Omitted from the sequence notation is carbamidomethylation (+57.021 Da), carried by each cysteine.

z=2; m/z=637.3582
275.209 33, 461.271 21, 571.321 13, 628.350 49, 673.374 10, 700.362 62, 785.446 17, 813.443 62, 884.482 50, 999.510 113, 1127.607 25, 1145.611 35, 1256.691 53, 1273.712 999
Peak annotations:
- y2, 275.209
- y4, 461.271
- b5, 571.321
- precursor-18^2, 628.350
- b6, 700.362
- a7, 785.446
- b7, 813.443
- b8, 884.482
- b9, 999.510
- b10, 1127.607
- precursor, 1273.712
Putative IDs:
1. ARLETEIADKK | confident
Share of listed intensity explained: 94% | Bond coverage: 6 of 10 | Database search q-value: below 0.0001 | Taxon: Caulobacter vibrioides

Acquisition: Source species: Caulobacter vibrioides NA1000. Experimental condition: strain: NA1000; material: whole cells. The proteins were cleaved with trypsin. Instrument for these spectra: timsTOF Pro.